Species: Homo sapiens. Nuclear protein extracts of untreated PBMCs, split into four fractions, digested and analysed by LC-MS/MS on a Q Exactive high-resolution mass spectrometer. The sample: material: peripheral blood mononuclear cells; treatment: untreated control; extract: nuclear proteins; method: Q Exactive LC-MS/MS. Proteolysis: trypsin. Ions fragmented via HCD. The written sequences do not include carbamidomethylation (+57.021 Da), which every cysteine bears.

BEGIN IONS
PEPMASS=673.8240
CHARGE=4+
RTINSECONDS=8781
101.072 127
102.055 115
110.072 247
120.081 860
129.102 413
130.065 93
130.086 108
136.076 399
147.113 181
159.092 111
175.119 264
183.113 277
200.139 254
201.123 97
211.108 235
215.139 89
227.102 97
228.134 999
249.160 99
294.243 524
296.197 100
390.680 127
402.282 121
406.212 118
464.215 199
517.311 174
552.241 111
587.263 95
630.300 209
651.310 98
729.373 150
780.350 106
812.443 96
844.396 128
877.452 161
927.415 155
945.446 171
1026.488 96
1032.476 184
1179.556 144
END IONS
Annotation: y1 at 147.113; y3 at 406.212; y5 at 630.300; y6 at 729.373; y7 at 844.396; y8 at 945.446; y9 at 1032.476; y10 at 1179.556; b2 at 228.134; y1-18 at 129.102; y1-17 at 130.086; y8-18^2+ at 464.215; b2-17 at 211.108; a2 at 200.139; PE internal at 227.102; PESTH internal at 552.241; PESTHV internal at 651.310; immonium E at 102.055; immonium H at 110.072; immonium F at 120.081
Best match: LNLPESTHVEFVM[Oxidation]FSTDVSHCVK (prob. 90%)
Bond coverage: 9 of 22 | Order taken from the database: L1-N2, L3-M13, S19-H20, C21-V22